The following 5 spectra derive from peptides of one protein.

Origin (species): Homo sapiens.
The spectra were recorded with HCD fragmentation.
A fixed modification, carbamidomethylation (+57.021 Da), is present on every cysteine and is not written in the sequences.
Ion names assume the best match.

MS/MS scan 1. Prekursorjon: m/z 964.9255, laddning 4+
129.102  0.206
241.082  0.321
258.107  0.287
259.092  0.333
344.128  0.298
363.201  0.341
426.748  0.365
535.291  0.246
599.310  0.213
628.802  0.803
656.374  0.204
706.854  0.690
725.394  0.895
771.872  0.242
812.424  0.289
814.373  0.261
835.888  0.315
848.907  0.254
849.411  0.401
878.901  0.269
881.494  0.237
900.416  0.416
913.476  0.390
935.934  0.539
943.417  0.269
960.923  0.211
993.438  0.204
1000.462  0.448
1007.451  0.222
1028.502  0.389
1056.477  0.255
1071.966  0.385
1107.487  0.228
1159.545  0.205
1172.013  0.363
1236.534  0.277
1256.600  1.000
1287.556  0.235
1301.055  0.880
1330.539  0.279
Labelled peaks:
725.394	y7
363.201	y7^2
812.424	y8 +S
913.476	y9 +T
1028.502	y10 +D
1159.545	y11 +M
1256.600	y12 +P
628.802	y12^2
1330.539	y24^2
656.374	b5
426.748	b7^2 +PV
599.310	b10^2 +SEE
814.373	b14^2
878.901	b15^2 +E
943.417	b16^2 +E
1007.451	b17^2 +Q
1071.966	b18^2 +E
1107.487	b19^2 +A
1172.013	b20^2 +E
1236.534	b21^2 +E
1301.055	b22^2 +E
129.102	y1-H2O
241.082	internal EE-H2O
258.107	internal EQ
259.092	internal EE
344.128	internal PMD
Call: RIKEEPVSEEGEEDEEQEAEEEPMDTSPSGLHSK, probability 99%

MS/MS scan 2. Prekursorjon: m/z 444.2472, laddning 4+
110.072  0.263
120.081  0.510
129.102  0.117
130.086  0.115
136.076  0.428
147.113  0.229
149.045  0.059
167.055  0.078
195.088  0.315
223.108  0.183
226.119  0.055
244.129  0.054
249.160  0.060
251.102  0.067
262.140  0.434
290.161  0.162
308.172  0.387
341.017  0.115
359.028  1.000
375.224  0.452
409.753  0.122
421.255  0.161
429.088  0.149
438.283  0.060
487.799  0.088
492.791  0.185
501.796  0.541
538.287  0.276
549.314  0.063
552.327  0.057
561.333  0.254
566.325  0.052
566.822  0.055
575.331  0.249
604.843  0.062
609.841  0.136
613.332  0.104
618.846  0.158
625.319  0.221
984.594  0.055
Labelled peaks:
147.113	y1 +K
262.140	y2 +D
375.224	y3 +L
538.287	y4 +Y
625.319	y5 +S
613.332	y10^2
195.088	b2 +HG
308.172	b3 +I
421.255	b4 +L
549.314	b5 +Q
409.753	b7^2 +LR
501.796	b9^2 +PS
575.331	b10^2 +F
618.846	b11^2 +S
129.102	y1-H2O
130.086	y1-NH3
244.129	y2-H2O
290.161	b3-H2O
492.791	b9-H2O^2
566.325	b10-H2O^2
566.822	b10-NH3^2
609.841	b11-H2O^2
223.108	internal SY-CO
251.102	internal SY
110.072	immonium H
120.081	immonium F
136.076	immonium Y
Call: HGILQLRPSFSYLDK, probability 99%

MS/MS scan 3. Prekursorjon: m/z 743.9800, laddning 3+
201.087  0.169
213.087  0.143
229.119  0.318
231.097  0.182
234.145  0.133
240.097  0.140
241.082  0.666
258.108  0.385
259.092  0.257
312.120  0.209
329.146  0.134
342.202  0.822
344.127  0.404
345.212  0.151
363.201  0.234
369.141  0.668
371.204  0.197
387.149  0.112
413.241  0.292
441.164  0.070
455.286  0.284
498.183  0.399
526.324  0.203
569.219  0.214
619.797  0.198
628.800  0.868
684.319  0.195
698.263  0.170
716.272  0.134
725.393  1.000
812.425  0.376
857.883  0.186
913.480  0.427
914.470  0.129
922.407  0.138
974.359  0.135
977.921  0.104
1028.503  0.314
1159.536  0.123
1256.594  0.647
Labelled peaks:
234.145	y2 +SK
371.204	y3 +H
725.393	y7
363.201	y7^2
812.425	y8 +S
913.480	y9 +T
1028.503	y10 +D
1159.536	y11 +M
1256.594	y12 +P
628.800	y12^2
857.883	y16^2
922.407	y17^2 +E
259.092	b2 +EE
387.149	b3 +Q
716.272	b6 +EAE
974.359	b8 +EE
619.797	y12-H2O^2
684.319	y13-H2O^2
977.921	y18-NH3^2
241.082	b2-H2O
369.141	b3-H2O
498.183	b4-H2O
569.219	b5-H2O
698.263	b6-H2O
231.097	a2
201.087	internal EA
240.097	internal EQ-H2O
258.108	internal EQ
329.146	internal QEA
344.127	internal PMD
Call: EEQEAEEEPMDTSPSGLHSK, probability 90%

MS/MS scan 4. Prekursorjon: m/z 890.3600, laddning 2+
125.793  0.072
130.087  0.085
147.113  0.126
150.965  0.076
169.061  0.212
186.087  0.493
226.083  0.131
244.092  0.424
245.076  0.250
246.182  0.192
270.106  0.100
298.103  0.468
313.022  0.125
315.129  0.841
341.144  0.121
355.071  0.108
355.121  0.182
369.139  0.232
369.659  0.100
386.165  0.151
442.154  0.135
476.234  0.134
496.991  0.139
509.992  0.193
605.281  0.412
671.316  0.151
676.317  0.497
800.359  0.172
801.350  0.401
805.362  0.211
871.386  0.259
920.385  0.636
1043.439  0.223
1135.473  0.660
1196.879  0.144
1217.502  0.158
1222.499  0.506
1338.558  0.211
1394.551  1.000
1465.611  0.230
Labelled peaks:
147.113	y1 +K
246.182	y2 +V
476.234	y4 +DD
605.281	y5 +E
676.317	y6 +A
805.362	y7 +E
920.385	y8 +D
1135.473	y10 +SQ
1222.499	y11 +S
1394.551	y13 +GD
1465.611	y14 +A
186.087	b2 +AN
315.129	b3 +E
386.165	b4 +A
130.087	y1-NH3
169.061	b2-NH3
298.103	b3-NH3
369.139	b4-NH3
226.083	internal NE-H2O
244.092	internal NE
245.076	internal DE
Call: ANEAGDSSQDEAEDDVK, probability 99%

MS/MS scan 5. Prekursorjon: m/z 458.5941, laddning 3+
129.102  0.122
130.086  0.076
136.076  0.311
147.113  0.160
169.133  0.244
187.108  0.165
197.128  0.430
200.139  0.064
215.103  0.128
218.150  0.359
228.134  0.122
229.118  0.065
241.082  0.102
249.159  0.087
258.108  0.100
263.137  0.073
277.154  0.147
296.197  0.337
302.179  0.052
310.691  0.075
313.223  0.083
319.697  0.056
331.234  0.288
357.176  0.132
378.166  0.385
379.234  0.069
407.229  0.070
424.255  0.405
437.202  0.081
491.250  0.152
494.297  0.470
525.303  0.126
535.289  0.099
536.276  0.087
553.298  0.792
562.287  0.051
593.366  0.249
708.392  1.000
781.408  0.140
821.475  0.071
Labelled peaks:
147.113	y1 +K
218.150	y2 +A
331.234	y3 +L
494.297	y4 +Y
593.366	y5 +V
708.392	y6 +D
821.475	y7 +I
197.128	b2 +PV
296.197	b3 +V
424.255	b4 +Q
553.298	b5 +E
781.408	b7 +ID
129.102	y1-H2O
130.086	y1-NH3
200.139	y2-H2O
313.223	y3-H2O
407.229	b4-NH3
535.289	b5-H2O
536.276	b5-NH3
169.133	a2
525.303	a5
187.108	internal DV-CO
215.103	internal DV
228.134	internal VQ
229.118	internal ID
249.159	internal YL-CO
258.108	internal QE
263.137	internal VY
277.154	internal YL
357.176	internal VQE
378.166	internal DVY
491.250	internal IDVY
136.076	immonium Y
Call: PVVQEIDVYLAK, probability 99%

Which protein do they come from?
DNA-directed RNA polymerase III subunit RPC5 (POLR3E, Q9NVU0).

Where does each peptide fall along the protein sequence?
PVVQEIDVYLAK (8-19), HGILQLRPSFSYLDK (130-144), ANEAGDSSQDEAEDDVK (155-171), RIKEEPVSEEGEEDEEQEAEEEPMDTSPSGLHSK (496-529), EEQEAEEEPMDTSPSGLHSK (510-529).

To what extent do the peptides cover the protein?
Coverage 11% (78/708 residues).